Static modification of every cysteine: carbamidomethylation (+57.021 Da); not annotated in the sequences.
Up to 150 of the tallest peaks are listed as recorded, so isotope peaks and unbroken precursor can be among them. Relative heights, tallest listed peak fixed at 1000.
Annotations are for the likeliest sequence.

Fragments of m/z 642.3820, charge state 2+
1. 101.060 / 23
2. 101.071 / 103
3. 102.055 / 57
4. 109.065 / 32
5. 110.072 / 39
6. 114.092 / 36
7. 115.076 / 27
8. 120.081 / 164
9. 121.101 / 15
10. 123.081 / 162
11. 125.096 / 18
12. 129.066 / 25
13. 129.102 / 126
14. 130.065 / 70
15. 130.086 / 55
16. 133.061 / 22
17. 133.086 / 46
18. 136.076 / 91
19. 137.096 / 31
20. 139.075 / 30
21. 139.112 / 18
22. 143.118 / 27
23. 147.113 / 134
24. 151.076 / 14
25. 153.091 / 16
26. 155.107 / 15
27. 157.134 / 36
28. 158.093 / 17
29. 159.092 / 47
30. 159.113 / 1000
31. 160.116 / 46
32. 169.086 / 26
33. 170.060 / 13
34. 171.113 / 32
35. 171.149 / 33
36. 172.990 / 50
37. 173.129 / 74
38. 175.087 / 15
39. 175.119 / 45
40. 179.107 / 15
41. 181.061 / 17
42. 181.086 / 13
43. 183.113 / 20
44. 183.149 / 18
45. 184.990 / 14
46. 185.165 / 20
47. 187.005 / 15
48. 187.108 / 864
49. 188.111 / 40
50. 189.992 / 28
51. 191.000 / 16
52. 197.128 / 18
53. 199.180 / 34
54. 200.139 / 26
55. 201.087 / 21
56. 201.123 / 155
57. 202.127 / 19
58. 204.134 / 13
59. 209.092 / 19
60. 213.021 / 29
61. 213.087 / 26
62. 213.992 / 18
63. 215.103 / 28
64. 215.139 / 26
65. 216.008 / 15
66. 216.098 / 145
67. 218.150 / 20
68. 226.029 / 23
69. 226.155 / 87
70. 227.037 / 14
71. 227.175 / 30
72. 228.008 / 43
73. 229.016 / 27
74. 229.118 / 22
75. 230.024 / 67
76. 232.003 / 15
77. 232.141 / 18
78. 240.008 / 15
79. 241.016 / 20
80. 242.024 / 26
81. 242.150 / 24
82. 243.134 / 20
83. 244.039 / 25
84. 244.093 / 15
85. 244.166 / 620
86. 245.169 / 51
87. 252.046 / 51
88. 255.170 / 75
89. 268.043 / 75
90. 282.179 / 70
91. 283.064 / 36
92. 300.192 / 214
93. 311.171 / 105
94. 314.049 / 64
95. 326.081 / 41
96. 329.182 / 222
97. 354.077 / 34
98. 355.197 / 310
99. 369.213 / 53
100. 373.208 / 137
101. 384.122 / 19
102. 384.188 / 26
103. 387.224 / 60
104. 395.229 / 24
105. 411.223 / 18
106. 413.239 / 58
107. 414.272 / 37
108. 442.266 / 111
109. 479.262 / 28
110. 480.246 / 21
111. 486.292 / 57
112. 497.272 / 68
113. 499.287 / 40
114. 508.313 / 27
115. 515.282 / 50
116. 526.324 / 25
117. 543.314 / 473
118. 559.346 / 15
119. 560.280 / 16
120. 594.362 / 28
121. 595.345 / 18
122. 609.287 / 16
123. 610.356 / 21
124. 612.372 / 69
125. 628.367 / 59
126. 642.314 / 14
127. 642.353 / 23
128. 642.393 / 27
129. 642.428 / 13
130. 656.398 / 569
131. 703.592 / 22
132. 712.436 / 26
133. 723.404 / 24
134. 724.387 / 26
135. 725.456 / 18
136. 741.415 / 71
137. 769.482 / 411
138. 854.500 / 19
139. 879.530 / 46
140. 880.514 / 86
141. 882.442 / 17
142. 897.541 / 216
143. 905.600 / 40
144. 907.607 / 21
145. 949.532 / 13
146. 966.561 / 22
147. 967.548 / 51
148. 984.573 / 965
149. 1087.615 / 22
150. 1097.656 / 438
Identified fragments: 147.113 (y1 +K), 244.166 (y2 +P), 373.208 (y3 +E), 486.292 (y4 +L), 543.314 (y5 +G), 656.398 (y6 +I), 769.482 (y7 +I), 897.541 (y8 +Q), 984.573 (y9 +S), 1097.656 (y10 +I), 187.108 (b2 +SV), 300.192 (b3 +I), 387.224 (b4 +S), 515.282 (b5 +Q), 628.367 (b6 +I), 129.102 (y1-H2O), 130.086 (y1-NH3), 226.155 (y2-H2O), 355.197 (y3-H2O), 879.530 (y8-H2O), 880.514 (y8-NH3), 966.561 (y9-H2O), 967.548 (y9-NH3), 282.179 (b3-H2O), 369.213 (b4-H2O), 497.272 (b5-H2O), 610.356 (b6-H2O), 159.113 (a2), 143.118 (IG-CO internal), 171.113 (IG internal), 173.129 (IS-CO internal), 183.113 (IS-H2O internal), 199.180 (II-CO internal), 201.123 (IS internal), 215.139 (LE-CO internal), 216.098 (SQ internal), 227.175 (II internal), 242.150 (QI internal), 243.134 (LE internal), 311.171 (ISQ-H2O internal), 329.182 (ISQ internal), 413.239 (IGLE internal), 442.266 (ISQI internal), 101.071 (imm(Q)), 102.055 (imm(E)), 160.116 (a2 iso1), 188.111 (b2 iso1), 202.127 (IS internal iso1), 245.169 (y2 iso1)
Top hit: SVISQIIGLEPK, very high
Formula: C58H102N14O18
Calculated mass: 1282.7497 Da
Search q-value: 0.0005
Measured neutral mass: 1282.749 Da
Stretches of unproven order: S1-V2

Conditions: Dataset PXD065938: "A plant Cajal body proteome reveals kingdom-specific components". The biological material was derived from Nicotiana benthamiana. Sample details: material: leaf; extract: streptavidin-enriched biotinylated proteins; treatment: biotin labelling; method: Q Exactive HF, top7; pooled peak list. Digest: trypsin. Multiply charged fragments may be listed at their singly charged m/z, since the data were charge-deconvoluted.